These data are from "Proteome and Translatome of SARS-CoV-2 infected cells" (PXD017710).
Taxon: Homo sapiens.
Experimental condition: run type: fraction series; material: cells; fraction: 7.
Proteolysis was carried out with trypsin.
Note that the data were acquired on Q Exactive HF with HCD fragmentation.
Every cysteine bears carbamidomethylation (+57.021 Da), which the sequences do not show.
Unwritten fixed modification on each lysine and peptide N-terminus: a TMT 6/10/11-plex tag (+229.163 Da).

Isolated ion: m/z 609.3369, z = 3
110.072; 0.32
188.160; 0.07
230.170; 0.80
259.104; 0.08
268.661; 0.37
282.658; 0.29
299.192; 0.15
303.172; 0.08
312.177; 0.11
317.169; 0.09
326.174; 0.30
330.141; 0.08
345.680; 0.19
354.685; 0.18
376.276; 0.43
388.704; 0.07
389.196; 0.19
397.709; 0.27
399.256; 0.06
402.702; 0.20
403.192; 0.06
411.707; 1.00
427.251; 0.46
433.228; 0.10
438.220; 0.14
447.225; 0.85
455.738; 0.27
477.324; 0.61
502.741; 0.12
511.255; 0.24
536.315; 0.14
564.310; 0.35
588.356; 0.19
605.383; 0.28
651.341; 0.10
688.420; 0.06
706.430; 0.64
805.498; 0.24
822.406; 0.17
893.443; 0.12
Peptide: S[Dehydrated]QHSGNAQVTQTK 0.90
Modifications: dehydration on S1
Calculated monoisotopic mass: 1824.9848 Da
Precursor mass error: +2.2 ppm
Source protein: ATP-dependent RNA helicase DDX1 (DDX1, Q92499)
Taxon: Homo sapiens
Precursor neutral mass: 1824.989 Da
Stretches of unproven order: none
Ions assigned: 376.276 y1+, 477.324 y2+, 605.383 y3+, 706.430 y4+, 805.498 y5+, 299.192 b1+, 427.251 b2+, 564.310 b3+, 282.658 b3++, 651.341 b4+, 326.174 b4++, 354.685 b5++, 822.406 b6+, 411.707 b6++, 893.443 b7+, 447.225 b7++, 511.255 b8++, 588.356 y3-NH3+, 688.420 y4-H2O+, 317.169 b4-H2O++, 345.680 b5-H2O++, 402.702 b6-H2O++, 403.192 b6-NH3++, 438.220 b7-H2O++, 502.741 b8-NH3++, 399.256 a2+, 536.315 a3+, 259.104 internal-SGN, 330.141 internal-SGNA, 110.072 Imm-H, 230.170 whole tag